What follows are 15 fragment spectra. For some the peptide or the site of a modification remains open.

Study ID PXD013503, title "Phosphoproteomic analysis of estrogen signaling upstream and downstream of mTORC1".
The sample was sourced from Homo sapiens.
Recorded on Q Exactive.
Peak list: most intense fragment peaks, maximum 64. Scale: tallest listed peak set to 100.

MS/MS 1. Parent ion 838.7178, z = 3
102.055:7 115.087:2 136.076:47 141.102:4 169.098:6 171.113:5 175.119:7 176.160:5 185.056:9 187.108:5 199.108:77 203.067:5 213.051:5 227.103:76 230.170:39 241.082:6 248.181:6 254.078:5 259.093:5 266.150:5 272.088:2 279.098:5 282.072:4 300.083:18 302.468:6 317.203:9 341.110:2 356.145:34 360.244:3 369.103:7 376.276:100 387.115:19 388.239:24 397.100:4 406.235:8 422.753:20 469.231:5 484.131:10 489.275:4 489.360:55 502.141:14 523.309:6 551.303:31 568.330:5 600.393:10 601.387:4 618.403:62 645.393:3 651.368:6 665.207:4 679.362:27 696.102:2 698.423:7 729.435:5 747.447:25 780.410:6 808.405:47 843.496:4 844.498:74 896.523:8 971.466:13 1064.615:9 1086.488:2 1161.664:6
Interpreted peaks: no ion series assigned
Leading candidate: no peptide assigned

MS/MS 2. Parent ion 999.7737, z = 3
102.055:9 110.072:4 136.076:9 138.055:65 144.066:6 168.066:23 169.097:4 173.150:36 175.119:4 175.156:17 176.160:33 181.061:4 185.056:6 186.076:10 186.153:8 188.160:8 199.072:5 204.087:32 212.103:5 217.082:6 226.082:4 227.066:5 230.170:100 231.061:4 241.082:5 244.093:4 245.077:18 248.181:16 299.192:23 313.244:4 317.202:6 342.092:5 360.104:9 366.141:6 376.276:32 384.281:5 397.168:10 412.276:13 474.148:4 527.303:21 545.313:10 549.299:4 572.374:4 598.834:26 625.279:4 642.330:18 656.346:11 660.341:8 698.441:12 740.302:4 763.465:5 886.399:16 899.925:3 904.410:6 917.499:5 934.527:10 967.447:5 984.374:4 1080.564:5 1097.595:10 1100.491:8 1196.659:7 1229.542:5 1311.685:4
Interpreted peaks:
* 230.17 = whole tag
* 376.28 = y1
* 598.83 = y9 2+
* 527.30 = b3-H3PO4
* 642.33 = b4-H3PO4
* 886.40 = b6-H3PO4
* 412.28 = b2-H3PO4
* 656.35 = y10 2+
* 934.53 = y7
* 397.17 = b1
* 1097.60 = y8
* 136.08 = Y immonium
* 102.06 = E immonium
* 360.10 = int(DDE)
* 1100.49 = b8-H3PO4
* 1196.66 = y9
* 917.50 = y7-NH3
* 1080.56 = y8-NH3
* 763.47 = y5
* 1229.54 = b9-H3PO4
* 342.09 = int(DDE-H2O)
* 625.28 = b3
* 474.15 = int(NEDD)
* 740.30 = b4
* 1311.69 = y10
* 572.37 = y3-NH3
* 984.37 = b6
* 549.30 = y8 2+
* 899.93 = y14 2+
Leading candidate: [+229.1629]-S[+79.9663]IDDEDVDENEDDVYGNSSGRK[+229.1629] via the M+1 peak 0.99

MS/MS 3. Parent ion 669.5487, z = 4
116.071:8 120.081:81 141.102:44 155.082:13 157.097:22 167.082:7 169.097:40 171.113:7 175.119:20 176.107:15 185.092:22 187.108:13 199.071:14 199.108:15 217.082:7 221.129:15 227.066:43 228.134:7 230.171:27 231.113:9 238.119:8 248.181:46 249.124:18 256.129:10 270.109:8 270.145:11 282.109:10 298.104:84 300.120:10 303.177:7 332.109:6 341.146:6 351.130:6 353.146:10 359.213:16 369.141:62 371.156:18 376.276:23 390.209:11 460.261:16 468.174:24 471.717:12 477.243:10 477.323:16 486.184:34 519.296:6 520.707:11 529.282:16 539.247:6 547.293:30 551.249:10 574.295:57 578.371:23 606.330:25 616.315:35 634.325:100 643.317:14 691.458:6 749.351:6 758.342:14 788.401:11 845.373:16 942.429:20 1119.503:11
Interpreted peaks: no ion series assigned
Leading candidate: unassigned

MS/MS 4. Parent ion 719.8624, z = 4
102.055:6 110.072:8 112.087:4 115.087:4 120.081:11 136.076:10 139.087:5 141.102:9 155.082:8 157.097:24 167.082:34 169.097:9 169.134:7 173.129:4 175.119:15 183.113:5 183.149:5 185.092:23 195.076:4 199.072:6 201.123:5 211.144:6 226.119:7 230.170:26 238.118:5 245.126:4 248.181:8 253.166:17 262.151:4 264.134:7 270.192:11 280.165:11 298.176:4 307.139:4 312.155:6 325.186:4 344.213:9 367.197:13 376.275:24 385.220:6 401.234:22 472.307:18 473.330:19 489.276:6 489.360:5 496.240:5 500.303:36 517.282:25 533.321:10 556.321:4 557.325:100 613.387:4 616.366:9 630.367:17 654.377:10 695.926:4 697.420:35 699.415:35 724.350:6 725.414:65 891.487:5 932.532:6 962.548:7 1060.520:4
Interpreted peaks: no ion series assigned
Leading candidate: no peptide assigned

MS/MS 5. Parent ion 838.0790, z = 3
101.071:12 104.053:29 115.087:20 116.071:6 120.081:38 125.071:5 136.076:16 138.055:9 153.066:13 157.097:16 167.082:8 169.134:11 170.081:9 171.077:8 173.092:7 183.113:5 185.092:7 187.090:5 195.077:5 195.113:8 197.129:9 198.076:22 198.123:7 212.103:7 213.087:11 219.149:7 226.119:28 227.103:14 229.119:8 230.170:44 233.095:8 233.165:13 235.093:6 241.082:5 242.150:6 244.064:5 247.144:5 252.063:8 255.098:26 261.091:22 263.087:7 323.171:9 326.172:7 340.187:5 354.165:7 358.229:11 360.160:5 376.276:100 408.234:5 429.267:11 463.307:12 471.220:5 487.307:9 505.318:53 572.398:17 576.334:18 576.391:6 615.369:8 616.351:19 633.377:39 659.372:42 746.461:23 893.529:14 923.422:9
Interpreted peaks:
* 376.28 = y1
* 505.32 = y2
* 230.17 = whole tag
* 659.37 = b4-H3PO4
* 633.38 = y3
* 120.08 = F immonium
* 104.05 = M immonium
* 746.46 = y4
* 261.09 = int(ME)
* 616.35 = y3-NH3
* 576.33 = b3
* 157.10 = int(PS-CO)
* 893.53 = y5
* 101.07 = Q immonium
* 358.23 = b1
* 429.27 = b2
* 487.31 = y2-H2O
* 923.42 = b6-H2O
* 167.08 = int(PS-H2O)
* 615.37 = y3-H2O
* 229.12 = int(EV)
* 233.10 = int(TM)
* 185.09 = int(PS)
* 263.09 = int(MM)
* 219.15 = int(VF-CO)
* 235.09 = int(MM-CO)
* 242.15 = int(LQ)
* 360.16 = int(MEV)
* 247.14 = int(VF)
Leading candidate: [+229.1629]-QAFT[+79.9663]PSSTMMEVFLQEK[+229.1629] 0.95

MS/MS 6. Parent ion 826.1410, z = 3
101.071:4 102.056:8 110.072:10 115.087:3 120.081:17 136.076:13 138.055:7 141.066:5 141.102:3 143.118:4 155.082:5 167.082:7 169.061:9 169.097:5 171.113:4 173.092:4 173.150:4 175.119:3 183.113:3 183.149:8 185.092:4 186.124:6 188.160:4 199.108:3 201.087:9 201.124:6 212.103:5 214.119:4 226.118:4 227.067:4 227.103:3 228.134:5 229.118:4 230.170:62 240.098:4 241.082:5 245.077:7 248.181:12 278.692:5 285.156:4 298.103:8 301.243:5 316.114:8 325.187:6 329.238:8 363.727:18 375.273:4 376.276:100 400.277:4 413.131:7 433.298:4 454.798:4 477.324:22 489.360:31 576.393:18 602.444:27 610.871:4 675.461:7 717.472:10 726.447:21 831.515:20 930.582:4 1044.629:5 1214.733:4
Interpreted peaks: no ion series assigned
Leading candidate: unidentified

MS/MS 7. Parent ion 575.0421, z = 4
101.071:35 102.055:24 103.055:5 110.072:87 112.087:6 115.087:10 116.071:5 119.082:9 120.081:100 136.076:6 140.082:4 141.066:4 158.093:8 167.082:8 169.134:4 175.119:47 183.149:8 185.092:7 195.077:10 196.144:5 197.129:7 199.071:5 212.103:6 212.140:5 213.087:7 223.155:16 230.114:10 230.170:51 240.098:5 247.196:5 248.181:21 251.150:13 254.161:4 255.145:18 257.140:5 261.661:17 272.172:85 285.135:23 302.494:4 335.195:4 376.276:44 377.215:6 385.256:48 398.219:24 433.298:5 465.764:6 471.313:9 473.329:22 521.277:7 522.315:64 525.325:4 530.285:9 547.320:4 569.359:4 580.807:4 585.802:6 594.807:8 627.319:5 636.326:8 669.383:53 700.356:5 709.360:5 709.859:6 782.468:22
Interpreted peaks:
* 120.08 = F immonium
* 110.07 = H immonium
* 272.17 = y2
* 522.32 = y4
* 669.38 = y5
* 230.17 = whole tag
* 385.26 = y3
* 175.12 = y1
* 101.07 = Q immonium
* 102.06 = E immonium
* 398.22 = int(LFH)
* 285.14 = int(FH)
* 782.47 = y6
* 255.15 = y2-NH3
* 261.66 = y4 2+
* 223.16 = int(HI-CO)
* 251.15 = int(HI)
* 230.11 = int(TQ)
* 530.29 = b8-H3PO4 2+
* 158.09 = y1-NH3
* 594.81 = b9-H3PO4 2+
* 709.86 = b11-H3PO4 2+ M+1
* 112.09 = R-NH3 immonium
* 465.76 = b7-H3PO4 2+
* 212.10 = int(TQ-H2O)
* 257.14 = int(FH-CO)
* 709.36 = b11-H3PO4 2+
* 569.36 = b3-NH3
* 335.20 = y5 2+
* 254.16 = y2-H2O
Leading candidate: [+229.1629]-RLSS[+79.9663]TSSEETQLFHIPR 0.30; [+229.1629]-RLSSTS[+79.9663]SEETQLFHIPR 0.20; [+229.1629]-RLS[+79.9663]STSSEETQLFHIPR 0.15; [+229.1629]-RLSSTSS[+79.9663]EETQLFHIPR 0.15
The fragments leave the site open.

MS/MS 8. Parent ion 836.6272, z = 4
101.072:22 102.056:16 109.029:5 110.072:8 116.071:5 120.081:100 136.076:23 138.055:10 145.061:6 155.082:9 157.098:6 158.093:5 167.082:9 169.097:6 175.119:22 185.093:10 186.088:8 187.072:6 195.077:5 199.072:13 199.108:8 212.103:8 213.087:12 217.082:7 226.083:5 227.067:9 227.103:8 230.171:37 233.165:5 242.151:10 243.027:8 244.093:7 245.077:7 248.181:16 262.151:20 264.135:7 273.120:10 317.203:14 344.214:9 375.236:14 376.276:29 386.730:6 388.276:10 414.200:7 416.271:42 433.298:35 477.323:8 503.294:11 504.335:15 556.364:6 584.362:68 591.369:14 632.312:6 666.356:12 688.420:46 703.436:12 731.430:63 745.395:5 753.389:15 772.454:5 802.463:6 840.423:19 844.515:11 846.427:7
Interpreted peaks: no ion series assigned
Leading candidate: none found

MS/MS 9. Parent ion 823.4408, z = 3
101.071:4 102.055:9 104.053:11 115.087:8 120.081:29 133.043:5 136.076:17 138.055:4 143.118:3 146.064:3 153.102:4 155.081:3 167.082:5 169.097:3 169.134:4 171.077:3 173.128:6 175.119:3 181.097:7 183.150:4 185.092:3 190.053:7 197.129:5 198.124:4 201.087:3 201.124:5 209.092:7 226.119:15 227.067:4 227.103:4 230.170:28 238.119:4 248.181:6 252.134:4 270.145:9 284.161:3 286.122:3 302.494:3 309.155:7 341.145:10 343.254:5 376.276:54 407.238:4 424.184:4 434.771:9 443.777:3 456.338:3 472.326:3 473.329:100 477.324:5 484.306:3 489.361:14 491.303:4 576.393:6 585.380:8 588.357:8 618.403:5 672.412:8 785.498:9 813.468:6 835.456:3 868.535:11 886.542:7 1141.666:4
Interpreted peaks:
* 473.33 = y2
* 376.28 = y1
* 230.17 = whole tag
* 226.12 = int(PQ)
* 868.54 = b6-H2O
* 104.05 = M immonium
* 341.15 = int(PQD)
* 102.06 = E immonium
* 785.50 = b5
* 588.36 = y3
* 585.38 = b3
* 672.41 = b4
* 886.54 = b6
* 173.13 = int(SI-CO)
* 813.47 = y5
* 343.25 = b1
* 201.12 = int(SI)
* 407.24 = y5 2+
* 101.07 = Q immonium
* 1141.67 = b9-H2O
* 198.12 = int(PQ-CO)
* 456.34 = b2
Leading candidate: [+229.1629]-ILESITVSSLMAT[+79.9663]PQDPK[+229.1629] 0.65; [+229.1629]-ILESITVS[+79.9663]SLMATPQDPK[+229.1629] 0.15; [+229.1629]-ILESITVSS[+79.9663]LMATPQDPK[+229.1629] 0.15
The fragments leave the site open.

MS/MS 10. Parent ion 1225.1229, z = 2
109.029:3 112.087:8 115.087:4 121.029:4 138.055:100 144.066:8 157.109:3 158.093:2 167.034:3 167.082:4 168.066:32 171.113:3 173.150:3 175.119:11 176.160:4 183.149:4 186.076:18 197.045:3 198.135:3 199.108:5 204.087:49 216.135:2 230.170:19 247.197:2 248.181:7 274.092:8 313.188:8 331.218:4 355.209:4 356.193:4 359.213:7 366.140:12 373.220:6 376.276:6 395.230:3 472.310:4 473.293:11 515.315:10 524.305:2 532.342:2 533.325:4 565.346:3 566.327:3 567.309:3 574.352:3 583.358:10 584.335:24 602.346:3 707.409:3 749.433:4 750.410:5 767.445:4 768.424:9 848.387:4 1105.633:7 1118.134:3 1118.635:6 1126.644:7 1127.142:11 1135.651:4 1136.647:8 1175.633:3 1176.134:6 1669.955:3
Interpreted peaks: no ion series assigned
Leading candidate: unknown

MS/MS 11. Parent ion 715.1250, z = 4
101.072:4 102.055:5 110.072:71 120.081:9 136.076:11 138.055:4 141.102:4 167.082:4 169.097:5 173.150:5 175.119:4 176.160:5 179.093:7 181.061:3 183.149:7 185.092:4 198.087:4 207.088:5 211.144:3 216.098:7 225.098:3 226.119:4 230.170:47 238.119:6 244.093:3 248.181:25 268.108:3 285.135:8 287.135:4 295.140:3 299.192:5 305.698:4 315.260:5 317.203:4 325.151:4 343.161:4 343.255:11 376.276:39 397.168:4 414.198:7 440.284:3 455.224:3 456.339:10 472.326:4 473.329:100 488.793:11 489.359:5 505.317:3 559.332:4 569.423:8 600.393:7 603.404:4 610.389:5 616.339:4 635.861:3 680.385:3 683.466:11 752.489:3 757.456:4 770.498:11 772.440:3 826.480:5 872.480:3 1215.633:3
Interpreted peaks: no ion series assigned
Leading candidate: no confident match

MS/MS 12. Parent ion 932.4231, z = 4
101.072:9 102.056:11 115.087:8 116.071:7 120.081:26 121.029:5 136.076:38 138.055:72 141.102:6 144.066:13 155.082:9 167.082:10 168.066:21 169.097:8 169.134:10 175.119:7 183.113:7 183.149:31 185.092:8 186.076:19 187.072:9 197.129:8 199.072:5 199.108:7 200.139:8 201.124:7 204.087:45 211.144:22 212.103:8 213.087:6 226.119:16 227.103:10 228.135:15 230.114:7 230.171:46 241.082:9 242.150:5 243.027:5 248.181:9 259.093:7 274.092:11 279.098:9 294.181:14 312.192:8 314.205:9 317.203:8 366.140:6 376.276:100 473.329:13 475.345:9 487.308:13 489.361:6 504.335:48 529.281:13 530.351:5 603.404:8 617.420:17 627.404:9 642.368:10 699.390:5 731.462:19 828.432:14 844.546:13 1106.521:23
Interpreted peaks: no ion series assigned
Leading candidate: unidentified

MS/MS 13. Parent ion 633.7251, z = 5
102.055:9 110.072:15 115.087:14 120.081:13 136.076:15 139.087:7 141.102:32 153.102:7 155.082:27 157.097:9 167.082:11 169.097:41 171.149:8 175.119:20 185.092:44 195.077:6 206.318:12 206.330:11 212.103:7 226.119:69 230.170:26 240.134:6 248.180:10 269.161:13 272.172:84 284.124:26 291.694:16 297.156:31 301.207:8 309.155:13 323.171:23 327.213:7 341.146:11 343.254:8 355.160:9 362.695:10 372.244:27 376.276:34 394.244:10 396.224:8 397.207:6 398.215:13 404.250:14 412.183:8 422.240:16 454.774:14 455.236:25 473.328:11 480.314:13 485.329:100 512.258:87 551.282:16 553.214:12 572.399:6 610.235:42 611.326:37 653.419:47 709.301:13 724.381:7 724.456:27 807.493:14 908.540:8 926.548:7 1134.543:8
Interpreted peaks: no ion series assigned
Leading candidate: unidentified

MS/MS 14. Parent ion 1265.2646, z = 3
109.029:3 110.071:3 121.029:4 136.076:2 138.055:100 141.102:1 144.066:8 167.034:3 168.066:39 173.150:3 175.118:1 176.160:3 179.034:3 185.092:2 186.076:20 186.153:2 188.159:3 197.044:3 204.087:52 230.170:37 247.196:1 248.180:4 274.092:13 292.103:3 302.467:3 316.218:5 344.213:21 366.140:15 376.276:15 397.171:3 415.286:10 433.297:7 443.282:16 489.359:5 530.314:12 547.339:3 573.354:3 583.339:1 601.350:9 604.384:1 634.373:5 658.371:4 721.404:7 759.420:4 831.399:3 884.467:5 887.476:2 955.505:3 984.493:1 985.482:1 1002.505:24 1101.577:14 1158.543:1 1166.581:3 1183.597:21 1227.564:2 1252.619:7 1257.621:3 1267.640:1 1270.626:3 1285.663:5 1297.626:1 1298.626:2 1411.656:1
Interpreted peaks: no ion series assigned
Leading candidate: no confident match

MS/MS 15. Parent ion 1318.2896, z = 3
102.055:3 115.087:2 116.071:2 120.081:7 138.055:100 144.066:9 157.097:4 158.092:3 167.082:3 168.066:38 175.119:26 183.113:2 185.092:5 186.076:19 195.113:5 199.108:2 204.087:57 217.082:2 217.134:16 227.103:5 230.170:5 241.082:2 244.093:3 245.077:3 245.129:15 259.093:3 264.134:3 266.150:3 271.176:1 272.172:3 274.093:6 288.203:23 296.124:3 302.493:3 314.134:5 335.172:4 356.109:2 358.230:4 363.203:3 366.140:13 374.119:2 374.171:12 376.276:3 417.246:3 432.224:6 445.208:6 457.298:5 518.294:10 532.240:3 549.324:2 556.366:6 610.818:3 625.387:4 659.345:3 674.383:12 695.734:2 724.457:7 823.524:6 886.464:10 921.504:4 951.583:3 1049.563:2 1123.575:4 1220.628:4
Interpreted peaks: no ion series assigned
Leading candidate: unassigned